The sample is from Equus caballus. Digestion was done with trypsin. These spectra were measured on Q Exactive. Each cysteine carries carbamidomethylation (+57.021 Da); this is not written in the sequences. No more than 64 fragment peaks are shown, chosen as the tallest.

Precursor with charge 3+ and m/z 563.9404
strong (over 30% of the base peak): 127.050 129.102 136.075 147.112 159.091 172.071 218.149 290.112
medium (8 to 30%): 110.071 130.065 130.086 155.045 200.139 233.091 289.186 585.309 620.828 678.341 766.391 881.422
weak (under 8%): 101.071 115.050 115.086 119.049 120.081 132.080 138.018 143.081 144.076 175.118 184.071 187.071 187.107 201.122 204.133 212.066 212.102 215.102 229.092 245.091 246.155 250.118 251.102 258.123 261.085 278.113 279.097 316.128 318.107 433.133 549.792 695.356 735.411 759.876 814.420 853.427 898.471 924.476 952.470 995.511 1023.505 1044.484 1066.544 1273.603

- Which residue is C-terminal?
  Lysine, i.e. K.

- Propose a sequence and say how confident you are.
  GNYDAAQRGPGGAWAAK
Confidence in the match: confident

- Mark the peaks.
  y1 (147.112), y2 (218.149), y3 (289.186), y9 (814.420), y11^2+ (549.792), y12^2+ (585.309), y13^2+ (620.828), y14^2+ (678.341), y15^2+ (759.876), b2 (172.071), y1-18 (129.102), y1-17 (130.086), y2-18 (200.139), y2-17 (201.122), b2-17 (155.045), b3-17 (318.107), b4-17 (433.133), a2 (144.076), internal GG (115.050), internal AA-28 (115.086), internal AA (143.081), internal DA (187.071), internal GPG (212.102), internal NY-28 (250.118), internal YD-28 (251.102), internal AW (258.123), internal NY (278.113), internal YD (279.097), Imm-Q (101.071), Imm-Y (136.075), Imm-W (159.091)

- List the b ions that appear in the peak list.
  b2.

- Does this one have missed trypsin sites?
  missed=1; after R8.